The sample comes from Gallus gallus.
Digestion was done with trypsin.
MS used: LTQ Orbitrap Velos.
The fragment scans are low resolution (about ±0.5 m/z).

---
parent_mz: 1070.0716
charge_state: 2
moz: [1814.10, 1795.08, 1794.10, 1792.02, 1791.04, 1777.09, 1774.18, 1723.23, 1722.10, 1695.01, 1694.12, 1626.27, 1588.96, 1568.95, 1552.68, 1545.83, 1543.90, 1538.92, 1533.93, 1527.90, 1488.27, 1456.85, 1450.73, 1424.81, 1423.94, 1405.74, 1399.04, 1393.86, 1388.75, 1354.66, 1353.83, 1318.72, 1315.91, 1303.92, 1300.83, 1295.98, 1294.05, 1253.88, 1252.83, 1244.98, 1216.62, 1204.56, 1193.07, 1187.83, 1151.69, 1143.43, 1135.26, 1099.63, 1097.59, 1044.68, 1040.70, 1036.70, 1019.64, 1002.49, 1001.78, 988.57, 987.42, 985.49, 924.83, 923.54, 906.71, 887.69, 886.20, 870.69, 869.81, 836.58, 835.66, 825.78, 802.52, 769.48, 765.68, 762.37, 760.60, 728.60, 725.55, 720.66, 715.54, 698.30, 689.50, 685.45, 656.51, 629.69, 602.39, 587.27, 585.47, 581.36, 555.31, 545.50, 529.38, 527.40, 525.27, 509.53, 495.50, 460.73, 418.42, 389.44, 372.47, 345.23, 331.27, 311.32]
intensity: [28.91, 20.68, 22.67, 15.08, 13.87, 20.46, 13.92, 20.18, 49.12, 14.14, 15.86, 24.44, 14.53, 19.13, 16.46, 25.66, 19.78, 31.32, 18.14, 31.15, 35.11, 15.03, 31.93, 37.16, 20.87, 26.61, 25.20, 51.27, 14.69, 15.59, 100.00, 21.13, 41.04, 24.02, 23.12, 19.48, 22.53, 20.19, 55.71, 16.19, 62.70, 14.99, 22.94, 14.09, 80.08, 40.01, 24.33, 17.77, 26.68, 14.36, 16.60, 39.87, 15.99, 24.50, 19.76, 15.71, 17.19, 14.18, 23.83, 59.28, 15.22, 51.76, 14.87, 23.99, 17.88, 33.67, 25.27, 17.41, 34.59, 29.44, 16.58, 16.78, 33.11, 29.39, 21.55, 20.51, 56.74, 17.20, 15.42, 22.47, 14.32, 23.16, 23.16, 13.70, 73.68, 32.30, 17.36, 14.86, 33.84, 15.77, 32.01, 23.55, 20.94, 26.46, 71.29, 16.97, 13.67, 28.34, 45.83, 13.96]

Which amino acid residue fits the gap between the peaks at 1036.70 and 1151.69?
The peaks are 114.99 apart, matching aspartate (D) with residue mass 115.03.

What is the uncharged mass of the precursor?
2138.129 Da, i.e. (m/z − 1.00728) × 2.

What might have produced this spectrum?
1) NVLQFLATTDLSM[Oxidation]TGISLAK - 99%

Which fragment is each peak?
331.27 (y3), 418.42 (y4), 585.47 (b5-NH3), 602.39 (b5), 689.50 (y7), 715.54 (b6), 769.48 (b7-NH3 or y15^2+), 836.58 (y8), 870.69 (b8-NH3), 887.69 (b8), 923.54 (y9), 1019.64 (y10-NH3), 1036.70 (y10), 1151.69 (y11), 1216.62 (b11), 1252.83 (y12), 1253.88 (y12 iso1), 1303.92 (b12), 1353.83 (y13), 1354.66 (y13 iso1), 1424.81 (y14), 1450.73 (b13), 1533.93 (b14-H2O), 1722.10 (b16), 1723.23 (b16 iso1), 1791.04 (b17-H2O)

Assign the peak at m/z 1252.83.
The peak at m/z 1252.83 comes from y12, that is, the last 12 residues (TDLSMTGISLAK), charge 1+.

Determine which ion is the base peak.
Ion: y13. m/z: 1353.83. Corresponds to the last 13 residues (TTDLSMTGISLAK), charge 1+.

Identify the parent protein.
Nucleolar protein 6 (NOL6, A0A8V0Y6V2), residues 455 to 474.